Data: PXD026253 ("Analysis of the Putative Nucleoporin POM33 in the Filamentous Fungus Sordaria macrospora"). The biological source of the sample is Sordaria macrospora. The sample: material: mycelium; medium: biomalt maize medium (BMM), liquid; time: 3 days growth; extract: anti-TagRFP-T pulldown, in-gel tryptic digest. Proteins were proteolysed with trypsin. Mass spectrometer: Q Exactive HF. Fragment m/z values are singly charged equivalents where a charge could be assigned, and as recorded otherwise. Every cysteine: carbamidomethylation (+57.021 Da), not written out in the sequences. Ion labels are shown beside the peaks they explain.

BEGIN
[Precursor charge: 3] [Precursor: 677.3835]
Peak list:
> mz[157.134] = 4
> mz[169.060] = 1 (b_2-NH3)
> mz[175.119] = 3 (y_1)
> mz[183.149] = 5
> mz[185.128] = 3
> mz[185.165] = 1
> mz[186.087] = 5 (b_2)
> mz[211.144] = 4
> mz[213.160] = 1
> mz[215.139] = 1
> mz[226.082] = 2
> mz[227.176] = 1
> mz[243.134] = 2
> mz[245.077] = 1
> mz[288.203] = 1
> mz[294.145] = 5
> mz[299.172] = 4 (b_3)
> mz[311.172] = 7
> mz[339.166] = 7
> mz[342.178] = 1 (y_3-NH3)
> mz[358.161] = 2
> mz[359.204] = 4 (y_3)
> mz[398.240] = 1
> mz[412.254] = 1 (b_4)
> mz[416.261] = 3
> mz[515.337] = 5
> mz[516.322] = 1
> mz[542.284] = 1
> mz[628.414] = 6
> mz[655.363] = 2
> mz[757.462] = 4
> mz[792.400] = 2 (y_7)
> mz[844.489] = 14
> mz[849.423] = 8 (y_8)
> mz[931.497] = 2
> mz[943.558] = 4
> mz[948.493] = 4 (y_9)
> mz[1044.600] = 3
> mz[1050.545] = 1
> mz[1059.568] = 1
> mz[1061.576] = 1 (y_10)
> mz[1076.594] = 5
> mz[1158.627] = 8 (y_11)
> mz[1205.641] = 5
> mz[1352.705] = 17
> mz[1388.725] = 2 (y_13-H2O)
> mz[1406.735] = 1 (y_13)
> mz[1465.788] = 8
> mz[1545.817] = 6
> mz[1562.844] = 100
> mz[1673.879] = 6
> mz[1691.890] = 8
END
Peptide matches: {"GQILVITFPLVGNYGVPSR": "confident"}
PTMs: none
Calculated monoisotopic mass: 2029.1360 Da
Order not shown by the fragments: G1-Q2, V5-I6, T7-F8, N13-V16, P17-S18